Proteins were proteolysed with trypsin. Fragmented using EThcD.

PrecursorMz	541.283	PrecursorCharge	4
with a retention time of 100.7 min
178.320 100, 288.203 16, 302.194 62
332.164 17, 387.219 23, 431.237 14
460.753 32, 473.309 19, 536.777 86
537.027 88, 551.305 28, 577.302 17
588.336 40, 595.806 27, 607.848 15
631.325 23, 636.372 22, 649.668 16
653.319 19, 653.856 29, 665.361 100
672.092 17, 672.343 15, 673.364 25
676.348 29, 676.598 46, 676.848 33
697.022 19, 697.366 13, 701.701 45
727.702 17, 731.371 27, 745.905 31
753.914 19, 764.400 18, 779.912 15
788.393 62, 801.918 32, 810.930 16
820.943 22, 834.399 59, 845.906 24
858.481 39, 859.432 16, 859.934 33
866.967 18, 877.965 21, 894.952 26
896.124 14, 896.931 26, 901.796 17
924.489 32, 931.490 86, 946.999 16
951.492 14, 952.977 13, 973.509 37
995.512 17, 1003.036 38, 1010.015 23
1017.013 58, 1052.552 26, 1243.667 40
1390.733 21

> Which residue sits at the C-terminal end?
Lysine, symbol K.

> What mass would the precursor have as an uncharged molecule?
The value is 2161.103 Da, the product of (m/z − 1.00728) and 4.

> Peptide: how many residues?
A total of 19 residues.

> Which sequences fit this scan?
QILTDNRDKLDAMADALMK
Conf.: 90%

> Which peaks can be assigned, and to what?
[(473.309, "c4"), (536.777, "p-H2O(4+)"), (537.027, "p-NH3(4+)"), (551.305, "c9(2+)"), (577.302, "y5"), (588.336, "c5"), (595.806, "z11(2+)"), (607.848, "c10(2+)"), (653.319, "z12(2+)"), (665.361, "c11(2+)"), (731.371, "z13(2+)"), (788.393, "z14(2+)"), (801.918, "c14(2+)"), (834.399, "z8"), (845.906, "z15(2+)"), (858.481, "c7"), (859.432, "c15(2+)"), (859.934, "c15(2+) isotope"), (894.952, "c16(2+)"), (951.492, "c17(2+)"), (952.977, "z17(2+)"), (973.509, "c8"), (1017.013, "c18(2+)")]